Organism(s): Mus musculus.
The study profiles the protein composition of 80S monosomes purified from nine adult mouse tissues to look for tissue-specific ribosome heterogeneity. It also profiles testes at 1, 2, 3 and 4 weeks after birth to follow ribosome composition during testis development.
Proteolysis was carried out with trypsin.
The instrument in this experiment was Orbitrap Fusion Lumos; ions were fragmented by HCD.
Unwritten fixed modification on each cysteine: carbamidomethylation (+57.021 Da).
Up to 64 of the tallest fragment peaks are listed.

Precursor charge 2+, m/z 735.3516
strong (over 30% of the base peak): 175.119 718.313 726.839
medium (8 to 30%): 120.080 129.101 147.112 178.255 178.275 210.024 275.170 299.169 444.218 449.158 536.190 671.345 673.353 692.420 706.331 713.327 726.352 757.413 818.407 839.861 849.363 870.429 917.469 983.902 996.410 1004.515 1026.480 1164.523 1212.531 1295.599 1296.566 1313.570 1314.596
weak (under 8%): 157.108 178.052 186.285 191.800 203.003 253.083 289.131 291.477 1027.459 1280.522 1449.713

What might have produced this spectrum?
  RTGELNFVSCMR - almost certain, 99%

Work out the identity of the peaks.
[(120.08, "immonium F"), (157.11, "y1-H2O"), (175.12, "y1"), (289.13, "y2-NH3"), (444.22, "b4"), (449.16, "y3-NH3"), (536.19, "y4-NH3"), (671.35, "b6"), (726.35, "parent-H2O(2+)"), (726.84, "parent-NH3(2+)"), (818.41, "b7"), (917.47, "b8"), (1004.52, "b9"), (1026.48, "y8"), (1212.53, "y10"), (1295.60, "b11"), (1296.57, "y11-NH3")]

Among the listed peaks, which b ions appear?
b4, b6, b7, b8, b9 and b11.

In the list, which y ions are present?
y1, y8 and y10.